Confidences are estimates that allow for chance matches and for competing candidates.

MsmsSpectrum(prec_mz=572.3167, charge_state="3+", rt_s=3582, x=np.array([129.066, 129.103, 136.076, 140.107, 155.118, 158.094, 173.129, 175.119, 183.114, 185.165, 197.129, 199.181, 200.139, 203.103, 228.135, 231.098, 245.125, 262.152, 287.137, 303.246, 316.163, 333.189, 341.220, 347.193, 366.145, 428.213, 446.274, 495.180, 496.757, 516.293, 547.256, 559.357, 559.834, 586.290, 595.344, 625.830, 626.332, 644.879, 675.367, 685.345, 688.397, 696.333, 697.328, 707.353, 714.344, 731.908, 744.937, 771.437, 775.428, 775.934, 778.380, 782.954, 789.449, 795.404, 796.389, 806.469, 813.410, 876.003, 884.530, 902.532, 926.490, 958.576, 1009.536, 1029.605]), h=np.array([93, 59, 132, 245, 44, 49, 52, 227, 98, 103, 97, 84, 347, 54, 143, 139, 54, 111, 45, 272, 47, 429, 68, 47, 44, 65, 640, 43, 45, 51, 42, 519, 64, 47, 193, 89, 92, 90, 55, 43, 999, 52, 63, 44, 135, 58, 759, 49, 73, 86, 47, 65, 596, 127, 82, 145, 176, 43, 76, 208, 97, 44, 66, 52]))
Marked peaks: y1 +R (175.119) | y2 +S (262.152) | y3 +A (333.189) | y4 +I (446.274) | y5 +I (559.357) | y6 +E (688.397) | y7 +T (789.449) | y8 +L (902.532) | b2 +GA (129.066) | b4 +GT (287.137) | b7 +NEK(prop) (714.344) | b8 +V (813.410) | b9 +L (926.490) | y2-NH3 (245.125) | y3-NH3 (316.163) | y7-H2O (771.437) | y8-H2O (884.530) | b7-H2O (696.333) | b8-H2O (795.404) | b8-NH3 (796.389) | b10-H2O (1009.536) | b12-H2O^2+ (626.332) | a3 (158.094) | internal TE-CO (203.103) | internal TE (231.098) | internal NEK(prop) (428.213)
Top hit: GAGTNEK(prop)VLTEIIASR - fairly high, 90%
Mods: propionylation on K7
Precursor error: +1.3 ppm
Explained intensity: 56%
Cleavages seen: 11 of 15
From protein: Annexin A5 (ANXA5, P08758)
Residues: 102-117
Observed mass: 1713.928 Da

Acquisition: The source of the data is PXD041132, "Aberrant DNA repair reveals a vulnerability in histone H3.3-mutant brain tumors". Sampled organism(s): Homo sapiens. Sample conditions: strain: U2OS; material: cells (histone gel bands from total extract). The proteins were cleaved with trypsin. Fragmentation by HCD; spectra measured on Q Exactive HF.